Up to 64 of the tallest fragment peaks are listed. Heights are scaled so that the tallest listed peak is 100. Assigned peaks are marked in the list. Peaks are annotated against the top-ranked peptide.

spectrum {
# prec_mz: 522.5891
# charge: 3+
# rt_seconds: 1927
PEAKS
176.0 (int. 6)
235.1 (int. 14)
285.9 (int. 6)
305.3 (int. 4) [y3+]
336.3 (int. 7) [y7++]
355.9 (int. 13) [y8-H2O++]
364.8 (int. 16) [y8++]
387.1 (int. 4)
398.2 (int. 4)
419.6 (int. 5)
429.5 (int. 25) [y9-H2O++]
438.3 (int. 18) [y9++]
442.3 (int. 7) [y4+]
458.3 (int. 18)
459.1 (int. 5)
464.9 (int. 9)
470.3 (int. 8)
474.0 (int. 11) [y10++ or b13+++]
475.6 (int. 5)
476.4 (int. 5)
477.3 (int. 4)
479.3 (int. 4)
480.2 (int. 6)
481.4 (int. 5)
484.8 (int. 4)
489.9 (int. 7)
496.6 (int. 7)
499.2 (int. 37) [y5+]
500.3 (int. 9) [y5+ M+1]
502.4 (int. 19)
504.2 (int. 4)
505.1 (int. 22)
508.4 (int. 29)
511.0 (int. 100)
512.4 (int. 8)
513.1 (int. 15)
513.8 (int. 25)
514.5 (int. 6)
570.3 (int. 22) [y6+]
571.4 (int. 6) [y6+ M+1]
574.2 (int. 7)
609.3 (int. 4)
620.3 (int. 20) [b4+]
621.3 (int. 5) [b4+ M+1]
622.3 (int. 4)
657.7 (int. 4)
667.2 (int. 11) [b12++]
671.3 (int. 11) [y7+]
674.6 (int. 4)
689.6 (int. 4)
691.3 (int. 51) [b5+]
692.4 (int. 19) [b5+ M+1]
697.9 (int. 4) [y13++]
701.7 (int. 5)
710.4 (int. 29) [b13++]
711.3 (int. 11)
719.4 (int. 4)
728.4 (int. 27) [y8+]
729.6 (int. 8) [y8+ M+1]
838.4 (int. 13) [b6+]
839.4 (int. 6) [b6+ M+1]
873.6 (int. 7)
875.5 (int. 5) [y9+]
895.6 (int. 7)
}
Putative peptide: [+43.0058]-QRYEAFGTAGHASK
Certainty: leaning, 80%
Measured neutral mass: 1564.745 Da

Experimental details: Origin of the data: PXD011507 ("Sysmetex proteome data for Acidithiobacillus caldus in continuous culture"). Derived from Acidithiobacillus caldus. The sample: strain: DSM 8584; genome: GCF_000175575.2; setting: axenic continuous culture, 38 °C; medium: Mackintosh basal salt medium with 5 mM potassium tetrathionate, pH 2.0. Digestion protease: trypsin. Recorded with CID fragmentation (instrument: LTQ Orbitrap Elite). Low-resolution MS/MS; allow 0.5 m/z on fragment masses.